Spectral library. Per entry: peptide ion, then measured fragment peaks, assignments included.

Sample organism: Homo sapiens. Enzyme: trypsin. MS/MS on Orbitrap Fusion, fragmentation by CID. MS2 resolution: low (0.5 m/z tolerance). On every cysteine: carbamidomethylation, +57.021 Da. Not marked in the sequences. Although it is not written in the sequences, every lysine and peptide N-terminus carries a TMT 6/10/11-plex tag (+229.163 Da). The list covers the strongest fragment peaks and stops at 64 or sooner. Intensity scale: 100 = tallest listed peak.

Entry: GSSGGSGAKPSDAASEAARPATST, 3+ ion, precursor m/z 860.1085
560.45 11
574.47 44 b9++
632.38 3
666.12 3
675.26 5
688.16 3
701.77 15 b19+++
715.01 5
723.04 3
724.09 100 b12++
758.03 3
759.42 8 b13++
762.20 3
774.31 10 y8+
775.41 3 y8+ 13C
781.46 3
790.24 5 b8+
791.46 6
794.99 9 b14++
796.47 3
805.64 3
807.37 8
811.02 9
814.51 3
820.53 13 b23+++
823.85 6
826.51 20
827.97 3
829.26 4
832.48 3
833.60 13
838.28 4 b15++
839.43 26
842.03 7
845.35 9
848.15 5
850.14 3
888.69 3
894.91 5 y16++
902.51 6
903.23 11 y9+
938.20 4
959.38 3
973.86 9 b18++
990.23 8 y10+
991.19 4 y10+ 13C
1030.93 5 y20++
1043.42 12
1052.46 3
1061.30 5 y11+
1103.15 5 y22++
1132.23 40 y12+
1133.20 18 y12+ 13C
1146.37 4 y23++
1147.30 4
1175.07 7
1202.03 11
1210.73 35
1211.73 47
1247.26 3 y13+
1289.41 4
1290.29 3
1431.61 22 y15+
1432.61 10 y15+ 13C
Reliability: high